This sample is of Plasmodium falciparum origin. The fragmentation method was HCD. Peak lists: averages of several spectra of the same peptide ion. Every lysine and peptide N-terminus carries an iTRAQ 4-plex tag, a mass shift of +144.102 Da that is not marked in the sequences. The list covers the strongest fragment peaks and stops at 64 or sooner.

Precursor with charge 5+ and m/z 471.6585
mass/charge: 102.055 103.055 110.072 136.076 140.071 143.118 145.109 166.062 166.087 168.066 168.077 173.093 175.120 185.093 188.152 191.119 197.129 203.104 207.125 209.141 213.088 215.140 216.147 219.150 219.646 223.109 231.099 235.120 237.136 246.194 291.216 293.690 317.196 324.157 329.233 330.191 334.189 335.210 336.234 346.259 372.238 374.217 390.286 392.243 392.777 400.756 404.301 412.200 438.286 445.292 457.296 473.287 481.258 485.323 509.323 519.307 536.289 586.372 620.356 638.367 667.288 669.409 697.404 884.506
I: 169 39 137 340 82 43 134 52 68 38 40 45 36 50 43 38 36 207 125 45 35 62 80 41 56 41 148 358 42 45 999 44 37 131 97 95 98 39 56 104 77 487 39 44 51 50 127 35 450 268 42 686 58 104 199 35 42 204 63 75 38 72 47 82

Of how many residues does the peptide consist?
19 amino acid residues.

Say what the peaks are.
291.22: y(1)+ +K; 438.29: y(2)+ +F; 219.65: y(2)++; 509.32: y(3)+ +A; 638.37: y(4)+ +E; 884.51: y(6)+ +FV; 216.15: b(1)+ +A; 317.20: b(2)+ +T; 374.22: b(3)+ +G; 473.29: b(4)+ +V; 586.37: b(5)+ +I; 620.36: y(4)-H2O+; 669.41: b(6)-H2O+; 188.15: a(1)+; 445.29: a(4)+; 197.13: internal IT-H2O; 203.10: internal TE-CO; 207.13: internal PH-CO; 209.14: internal HV-CO; 213.09: internal TE-H2O; 215.14: internal IT; 231.10: internal TE; 235.12: internal PH; 237.14: internal HV; 334.19: internal PHV; 481.26: internal PHVF; 102.06: imm(E); 110.07: imm(H); 136.08: imm(Y); 145.11: cleaved tag

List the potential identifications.
ATGVITEASYPHVFVEAFK, almost certain

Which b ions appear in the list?
b1, b2, b3, b4 and b5.

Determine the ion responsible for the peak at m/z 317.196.
That peak, m/z 317.196, is b(2)+: the first 2 residues (AT), charge 1+.